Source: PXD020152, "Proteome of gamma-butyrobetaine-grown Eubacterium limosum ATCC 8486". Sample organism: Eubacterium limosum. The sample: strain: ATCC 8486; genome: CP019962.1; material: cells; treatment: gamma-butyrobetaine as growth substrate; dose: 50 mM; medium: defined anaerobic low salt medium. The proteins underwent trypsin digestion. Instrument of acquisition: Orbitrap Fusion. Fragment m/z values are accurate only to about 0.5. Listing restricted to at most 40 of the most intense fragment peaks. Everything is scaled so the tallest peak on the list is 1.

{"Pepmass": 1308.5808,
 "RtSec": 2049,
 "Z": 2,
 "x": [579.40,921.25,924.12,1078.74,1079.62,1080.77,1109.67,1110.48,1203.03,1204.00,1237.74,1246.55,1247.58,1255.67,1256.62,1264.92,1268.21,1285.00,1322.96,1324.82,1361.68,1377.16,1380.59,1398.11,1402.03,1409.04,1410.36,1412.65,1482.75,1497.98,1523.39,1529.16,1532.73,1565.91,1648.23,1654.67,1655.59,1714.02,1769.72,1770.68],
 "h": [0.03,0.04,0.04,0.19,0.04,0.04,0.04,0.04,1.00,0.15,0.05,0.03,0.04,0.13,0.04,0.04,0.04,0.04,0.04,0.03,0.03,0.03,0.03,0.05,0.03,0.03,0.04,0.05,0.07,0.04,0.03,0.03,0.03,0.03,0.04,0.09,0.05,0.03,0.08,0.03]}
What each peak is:
| m/z | ion |
|---|---|
| 921.25 | y9 |
| 1109.67 | y11 |
| 1110.48 | y11 M+1 |
| 1203.03 | y22++ |
| 1247.58 | b12-H2O |
| 1482.75 | y14 |
| 1654.67 | y16 |
| 1655.59 | y16 M+1 |
| 1769.72 | y17 |
| 1770.68 | y17 M+1 |
Putative IDs:
1. GGPIFDMEDGDMEIGMGIHGEPGVR - strong, 90%
Modifications: none; Calculated monoisotopic mass: 2615.1454 Da; Precursor mass error: +0.6 ppm; Matched intensity: 51%; Bonds covered: 6 of 24; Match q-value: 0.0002; Measured neutral mass: 2615.147 Da; Residues the ladder does not order: G1-P3, I4-E8, G10-D11, M12-I14, G15-M16, G17-R25